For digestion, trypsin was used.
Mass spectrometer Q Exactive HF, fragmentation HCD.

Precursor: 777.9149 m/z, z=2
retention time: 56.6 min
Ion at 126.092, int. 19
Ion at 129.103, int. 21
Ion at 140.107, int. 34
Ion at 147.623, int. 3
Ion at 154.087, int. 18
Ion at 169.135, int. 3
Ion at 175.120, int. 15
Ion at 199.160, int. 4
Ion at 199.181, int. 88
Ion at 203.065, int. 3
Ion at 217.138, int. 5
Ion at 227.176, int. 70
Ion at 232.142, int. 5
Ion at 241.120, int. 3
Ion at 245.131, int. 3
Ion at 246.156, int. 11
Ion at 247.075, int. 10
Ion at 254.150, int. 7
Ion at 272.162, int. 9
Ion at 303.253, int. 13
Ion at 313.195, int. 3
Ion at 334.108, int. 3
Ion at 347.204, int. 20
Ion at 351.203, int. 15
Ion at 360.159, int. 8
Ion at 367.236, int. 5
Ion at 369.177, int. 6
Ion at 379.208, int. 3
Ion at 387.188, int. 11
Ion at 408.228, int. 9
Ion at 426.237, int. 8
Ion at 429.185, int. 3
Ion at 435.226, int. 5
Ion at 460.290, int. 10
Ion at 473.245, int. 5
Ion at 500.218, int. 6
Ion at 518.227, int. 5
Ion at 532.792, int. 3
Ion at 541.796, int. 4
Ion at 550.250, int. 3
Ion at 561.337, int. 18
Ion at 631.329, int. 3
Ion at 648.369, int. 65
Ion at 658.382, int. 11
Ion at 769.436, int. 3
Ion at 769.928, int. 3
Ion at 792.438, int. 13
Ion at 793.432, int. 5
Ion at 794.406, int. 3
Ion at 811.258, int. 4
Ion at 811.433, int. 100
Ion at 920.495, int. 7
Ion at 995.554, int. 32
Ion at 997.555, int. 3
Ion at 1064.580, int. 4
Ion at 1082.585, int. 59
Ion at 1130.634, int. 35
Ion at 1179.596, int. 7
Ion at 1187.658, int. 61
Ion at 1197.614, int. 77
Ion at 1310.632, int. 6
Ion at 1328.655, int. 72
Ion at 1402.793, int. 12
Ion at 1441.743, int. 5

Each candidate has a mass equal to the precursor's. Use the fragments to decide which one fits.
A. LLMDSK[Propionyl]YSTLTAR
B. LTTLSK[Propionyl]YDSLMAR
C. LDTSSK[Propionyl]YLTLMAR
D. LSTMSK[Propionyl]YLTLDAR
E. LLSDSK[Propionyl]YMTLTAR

A, which is LLMDSK[Propionyl]YSTLTAR. Number of matched b and y ions: 15 for A, 3 for B, 3 for C, 4 for D and 8 for E.

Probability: 0.90
Fragment assignments:
y1 175.120
a2 199.181
int(DS) 203.065
int(LM-28) 217.138
b2 227.176
int(LM) 245.131
y2 246.156
int(MD) 247.075
int(SK[Propionyl]-18) 254.150
int(SK[Propionyl]) 272.162
int(MDS) 334.108
y3 347.204
int(LMD) 360.159
int(DSK[Propionyl]-18) 369.177
int(DSK[Propionyl]) 387.188
int(SK[Propionyl]Y) 435.226
y4 460.290
b4 473.245
int(MDSK[Propionyl]) 518.227
y9-18^2+ 532.792
y9^2+ 541.796
int(DSK[Propionyl]Y) 550.250
y5 561.337
y6 648.369
y7-17 794.406
y7 811.433
y8 995.554
y9-18 1064.580
y9 1082.585
y10-18 1179.596
y10 1197.614
y11-18 1310.632
y11 1328.655
y12 1441.743